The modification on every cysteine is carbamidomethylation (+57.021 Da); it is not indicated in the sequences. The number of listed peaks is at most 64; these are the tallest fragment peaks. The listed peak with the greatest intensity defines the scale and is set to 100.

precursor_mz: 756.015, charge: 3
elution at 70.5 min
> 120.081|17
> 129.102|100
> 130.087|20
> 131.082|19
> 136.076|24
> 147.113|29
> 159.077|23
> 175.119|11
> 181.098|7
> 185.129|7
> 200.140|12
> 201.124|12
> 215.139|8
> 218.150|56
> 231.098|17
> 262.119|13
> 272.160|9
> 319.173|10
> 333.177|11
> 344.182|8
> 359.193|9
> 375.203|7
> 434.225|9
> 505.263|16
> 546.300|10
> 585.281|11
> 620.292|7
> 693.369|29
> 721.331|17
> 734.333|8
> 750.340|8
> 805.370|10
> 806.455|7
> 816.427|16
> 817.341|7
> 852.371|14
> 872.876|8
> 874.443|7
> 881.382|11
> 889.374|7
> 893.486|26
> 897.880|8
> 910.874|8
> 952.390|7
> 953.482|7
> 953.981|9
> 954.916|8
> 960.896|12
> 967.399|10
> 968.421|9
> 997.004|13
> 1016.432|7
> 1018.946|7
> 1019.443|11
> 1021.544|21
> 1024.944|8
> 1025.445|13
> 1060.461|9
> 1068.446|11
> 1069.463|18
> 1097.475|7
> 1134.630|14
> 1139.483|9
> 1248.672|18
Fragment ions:
ion	m/z
y1	147.113
y2	218.150
y3	333.177
y4	434.225
y5	505.263
y6	620.292
y7	734.333
y8	805.370
y10	1097.475
y16++	897.880
y18++	1018.946
y19++	1069.463
b3	359.193
b10++	585.281
b15++	881.382
b18++	1024.944
b19++	1060.461
y1-H2O	129.102
y1-NH3	130.087
y2-H2O	200.140
y2-NH3	201.124
y16-NH3++	889.374
b15-NH3++	872.876
b18-NH3++	1016.432
precursor-NH3+++	750.340
int. TEI	344.182
int. IFN	375.203
immonium F	120.081
immonium Y	136.076
y18++ 13C	1019.443
b18++ 13C	1025.445
Suggested sequence: KTEIFNIGLDEYANDATDAK + a calcium ion in place of two protons (+37.947 Da) (site open), 0.90

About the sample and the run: The digesting enzyme was trypsin. Precursors were fragmented using HCD; instrument: Orbitrap Fusion Lumos.